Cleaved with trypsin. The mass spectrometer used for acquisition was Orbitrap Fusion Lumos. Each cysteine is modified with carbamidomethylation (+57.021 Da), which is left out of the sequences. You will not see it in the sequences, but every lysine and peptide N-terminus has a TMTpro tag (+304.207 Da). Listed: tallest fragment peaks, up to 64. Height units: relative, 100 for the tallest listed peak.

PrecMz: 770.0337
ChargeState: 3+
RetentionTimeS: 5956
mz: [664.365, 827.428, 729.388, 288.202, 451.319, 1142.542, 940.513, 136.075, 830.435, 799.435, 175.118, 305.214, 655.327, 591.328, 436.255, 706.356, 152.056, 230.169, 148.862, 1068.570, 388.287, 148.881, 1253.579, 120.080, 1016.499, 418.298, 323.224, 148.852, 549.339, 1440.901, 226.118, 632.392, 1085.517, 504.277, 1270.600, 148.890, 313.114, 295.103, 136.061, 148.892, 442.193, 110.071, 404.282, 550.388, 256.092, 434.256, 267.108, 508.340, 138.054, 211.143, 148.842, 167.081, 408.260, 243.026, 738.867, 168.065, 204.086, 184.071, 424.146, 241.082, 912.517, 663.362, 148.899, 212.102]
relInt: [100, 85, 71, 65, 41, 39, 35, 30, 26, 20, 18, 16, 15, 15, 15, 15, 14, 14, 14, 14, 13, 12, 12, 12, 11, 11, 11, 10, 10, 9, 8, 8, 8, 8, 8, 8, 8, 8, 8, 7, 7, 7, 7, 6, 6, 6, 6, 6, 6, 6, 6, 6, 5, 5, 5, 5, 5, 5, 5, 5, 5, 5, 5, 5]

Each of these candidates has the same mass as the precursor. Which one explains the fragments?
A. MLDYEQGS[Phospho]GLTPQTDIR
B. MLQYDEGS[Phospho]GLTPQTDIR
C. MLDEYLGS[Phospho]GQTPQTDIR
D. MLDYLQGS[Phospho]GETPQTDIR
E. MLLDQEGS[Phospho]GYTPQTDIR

Answer: D
The b and y ions that match come to 9 for A, 7 for B, 8 for C, 12 for D and 7 for E.

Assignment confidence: high
Labelled peaks: 136.075 is immonium Y; 175.118 is y1+; 226.118 is PQ internal; 288.202 is y2+; 305.214 is tag ion; 408.260 is a1+; 436.255 is b1+; 442.193 is PQTD internal; 504.277 is y4+; 549.339 is b2+; 664.365 is b3+; 729.388 is y6+; 799.435 is a4+; 827.428 is b4+; 830.435 is y7+; 912.517 is a5+; 940.513 is b5+; 1016.499 is y9+; 1068.570 is b6+; 1085.517 is y10-H3PO4+; 1142.542 is y11-H3PO4+; 1270.600 is y12-H3PO4+